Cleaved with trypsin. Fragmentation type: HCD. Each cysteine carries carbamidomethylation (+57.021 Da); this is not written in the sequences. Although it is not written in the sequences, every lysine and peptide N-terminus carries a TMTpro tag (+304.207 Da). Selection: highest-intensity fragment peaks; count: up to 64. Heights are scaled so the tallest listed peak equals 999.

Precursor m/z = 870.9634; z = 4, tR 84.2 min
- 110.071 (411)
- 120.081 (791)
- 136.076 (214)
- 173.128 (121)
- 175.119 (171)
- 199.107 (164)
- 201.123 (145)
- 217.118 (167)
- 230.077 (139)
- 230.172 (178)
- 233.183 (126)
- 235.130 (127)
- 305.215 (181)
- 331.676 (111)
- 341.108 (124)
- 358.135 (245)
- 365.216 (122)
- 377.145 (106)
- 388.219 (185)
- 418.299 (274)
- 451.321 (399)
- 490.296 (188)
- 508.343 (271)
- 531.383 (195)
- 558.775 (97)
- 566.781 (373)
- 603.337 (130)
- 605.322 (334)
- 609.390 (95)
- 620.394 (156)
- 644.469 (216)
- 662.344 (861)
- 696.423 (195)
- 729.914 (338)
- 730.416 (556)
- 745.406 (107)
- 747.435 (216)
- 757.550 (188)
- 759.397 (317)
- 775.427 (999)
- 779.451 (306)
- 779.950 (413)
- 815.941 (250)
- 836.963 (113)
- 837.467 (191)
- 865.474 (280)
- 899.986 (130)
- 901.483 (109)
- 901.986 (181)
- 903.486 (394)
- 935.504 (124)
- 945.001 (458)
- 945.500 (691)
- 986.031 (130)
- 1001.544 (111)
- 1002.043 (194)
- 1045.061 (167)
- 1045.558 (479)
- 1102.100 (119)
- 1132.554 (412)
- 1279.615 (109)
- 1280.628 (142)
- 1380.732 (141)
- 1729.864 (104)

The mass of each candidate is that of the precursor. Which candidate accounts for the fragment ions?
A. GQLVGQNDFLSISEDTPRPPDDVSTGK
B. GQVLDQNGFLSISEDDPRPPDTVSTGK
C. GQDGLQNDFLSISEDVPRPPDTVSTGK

Choice C, GQDGLQNDFLSISEDVPRPPDTVSTGK. b and y ions with a match: 5 for A, 7 for B and 19 for C.

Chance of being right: 90%
Fragment matches: y1+ (451.321), y2+ (508.343), y3+ (609.390), y4+ (696.423), y9++ (603.337), y11++ (729.914), y12++ (779.451), y13++ (836.963), y14++ (901.483), y15++ (945.001), y16++ (1001.544), y17++ (1045.061), b2+ (490.296), b3+ (605.322), b4+ (662.344), b5+ (775.427), b6+ (903.486), b8+ (1132.554), b9+ (1279.615), a5+ (747.435), internal LS-CO (173.128), internal LS (201.123), internal ND (230.077), internal QND (358.135), internal NDF (377.145), imm F (120.081), intact tag (305.215), y11++ M+1 (730.416), y12++ M+1 (779.950), y13++ M+1 (837.467), y14++ M+1 (901.986), y15++ M+1 (945.500), y16++ M+1 (1002.043), b9+ M+1 (1280.628)